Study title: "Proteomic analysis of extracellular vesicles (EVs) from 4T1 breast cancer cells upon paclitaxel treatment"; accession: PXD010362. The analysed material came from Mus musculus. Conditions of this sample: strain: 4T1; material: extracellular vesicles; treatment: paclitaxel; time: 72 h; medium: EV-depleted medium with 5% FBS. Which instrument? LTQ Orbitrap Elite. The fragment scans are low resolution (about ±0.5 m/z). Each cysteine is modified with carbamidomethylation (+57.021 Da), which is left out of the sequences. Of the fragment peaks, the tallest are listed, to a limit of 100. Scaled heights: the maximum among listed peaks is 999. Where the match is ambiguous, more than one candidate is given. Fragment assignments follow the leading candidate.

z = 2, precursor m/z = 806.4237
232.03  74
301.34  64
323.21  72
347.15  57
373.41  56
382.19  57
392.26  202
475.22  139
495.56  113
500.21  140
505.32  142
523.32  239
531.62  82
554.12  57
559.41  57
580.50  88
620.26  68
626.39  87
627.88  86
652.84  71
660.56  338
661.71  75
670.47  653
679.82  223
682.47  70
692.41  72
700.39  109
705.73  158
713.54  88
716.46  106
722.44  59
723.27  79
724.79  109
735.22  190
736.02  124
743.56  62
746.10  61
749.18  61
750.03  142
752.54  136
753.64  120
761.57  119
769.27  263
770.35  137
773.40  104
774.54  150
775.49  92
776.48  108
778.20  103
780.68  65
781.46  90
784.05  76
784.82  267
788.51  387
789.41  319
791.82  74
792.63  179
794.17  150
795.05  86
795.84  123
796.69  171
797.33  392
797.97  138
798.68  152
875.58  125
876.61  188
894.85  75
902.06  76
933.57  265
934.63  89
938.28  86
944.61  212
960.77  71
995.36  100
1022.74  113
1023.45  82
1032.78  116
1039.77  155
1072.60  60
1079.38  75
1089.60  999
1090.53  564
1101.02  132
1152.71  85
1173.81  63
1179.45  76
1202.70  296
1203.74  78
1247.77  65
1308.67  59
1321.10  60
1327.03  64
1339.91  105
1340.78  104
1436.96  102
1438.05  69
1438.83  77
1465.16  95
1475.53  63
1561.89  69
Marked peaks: 660.56 is y6+; 773.40 is y7+ +I; 933.57 is y8+ +C; 1032.78 is y9+ +V; 1089.60 is y10+ +G; 1202.70 is y11+ +I; 1339.91 is y12+ +H; 670.47 is y12++; 523.32 is b5+; 580.50 is b6+ +G; 1039.77 is b10+; 1072.60 is y10-NH3+; 392.26 is b4-H2O+; 505.32 is b5-H2O+; 1022.74 is b10-NH3+; 382.19 is a4+; 797.33 is precursor-H2O++; 661.71 is y6+ M+1; 1090.53 is y10+ M+1; 1203.74 is y11+ M+1; 1340.78 is y12+ M+1
Shortlist:
1. SGKHIGVCISVANNR (prob. 99%)
Mods: only the fixed ones
Molecular formula: C66H114N24O21S
Precursor mass error: +1.1 ppm
Cleavages seen: 8 of 14
Species: Mus musculus
Neutral mass: 1610.833 Da
Residues whose order the peaks leave open: S1-K3, V11-R15